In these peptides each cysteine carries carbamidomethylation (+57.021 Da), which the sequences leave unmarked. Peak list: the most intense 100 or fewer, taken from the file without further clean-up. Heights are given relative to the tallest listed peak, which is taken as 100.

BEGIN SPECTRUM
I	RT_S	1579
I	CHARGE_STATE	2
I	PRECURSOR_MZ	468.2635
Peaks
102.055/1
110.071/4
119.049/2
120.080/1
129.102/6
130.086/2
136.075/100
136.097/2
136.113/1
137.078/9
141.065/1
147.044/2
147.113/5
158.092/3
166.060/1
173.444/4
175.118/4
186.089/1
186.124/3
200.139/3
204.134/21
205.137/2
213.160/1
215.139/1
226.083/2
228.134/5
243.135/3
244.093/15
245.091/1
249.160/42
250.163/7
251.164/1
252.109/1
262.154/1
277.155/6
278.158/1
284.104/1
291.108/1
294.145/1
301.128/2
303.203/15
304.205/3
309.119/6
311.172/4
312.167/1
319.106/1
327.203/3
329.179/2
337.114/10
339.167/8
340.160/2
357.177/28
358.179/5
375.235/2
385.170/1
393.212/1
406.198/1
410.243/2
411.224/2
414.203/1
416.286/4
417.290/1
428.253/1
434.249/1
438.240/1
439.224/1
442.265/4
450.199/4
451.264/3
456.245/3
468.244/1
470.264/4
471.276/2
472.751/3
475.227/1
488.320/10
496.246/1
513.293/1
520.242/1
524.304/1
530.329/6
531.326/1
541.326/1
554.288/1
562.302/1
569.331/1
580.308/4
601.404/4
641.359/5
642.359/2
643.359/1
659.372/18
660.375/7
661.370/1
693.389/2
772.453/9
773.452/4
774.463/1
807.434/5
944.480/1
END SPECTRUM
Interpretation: YLENLVGK
Confidence in the match: 99%
Runners-up: n/a
PTMs: none; Cleavages seen: 7 of 7; Species: Fusobacterium nucleatum; Measured neutral mass: 934.512 Da; Residues the ladder does not order: none
Matched peaks: {"136.075": "imm. Y", "249.160": "a2", "357.177": "internal-LEN", "204.134": "y2", "659.372": "y6", "244.093": "internal-EN", "303.203": "y3", "772.453": "y7", "137.078": "imm. Y iso1", "339.167": "internal-LEN-H2O", "250.163": "a2 iso1", "660.375": "y6 iso1", "530.329": "y5", "129.102": "y1-H2O", "277.155": "b2", "358.179": "internal-LEN iso1", "228.134": "internal-NL", "641.359": "y6-H2O", "147.113": "y1", "416.286": "y4", "470.264": "internal-LENL", "773.452": "y7 iso1", "186.124": "y2-H2O", "243.135": "internal-LE", "200.139": "internal-NL-CO", "456.245": "internal-ENLV", "304.205": "y3 iso1", "327.203": "internal-NLV", "642.359": "y6-H2O iso1", "226.083": "internal-EN-H2O", "205.137": "y2 iso1", "130.086": "y1-NH3", "215.139": "internal-LE-CO", "520.242": "b4", "278.158": "b2 iso1", "417.290": "y4 iso1", "213.160": "internal-LV", "102.055": "imm. E", "643.359": "y6-H2O iso2", "406.198": "b3", "251.164": "a2 iso2"}
Another precursor seems to contribute: NALYHNIEYLR, charge 3, m/z 469.25; its peaks: y1 175.118, b2 186.089, y3 451.264, y4 580.308, y5 693.389, y6 807.434

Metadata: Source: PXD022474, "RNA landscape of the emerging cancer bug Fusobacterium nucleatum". The sample analysed here came from Fusobacterium nucleatum subsp. nucleatum ATCC 23726. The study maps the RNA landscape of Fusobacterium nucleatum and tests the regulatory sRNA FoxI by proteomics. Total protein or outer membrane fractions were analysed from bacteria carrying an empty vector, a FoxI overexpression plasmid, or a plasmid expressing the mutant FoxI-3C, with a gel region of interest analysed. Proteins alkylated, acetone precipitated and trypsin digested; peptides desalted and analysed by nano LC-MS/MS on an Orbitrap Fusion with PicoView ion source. Sample details: strain: ATCC 23726. Peptides were produced with trypsin as the protease. How were the spectra acquired? On Orbitrap Fusion, using HCD.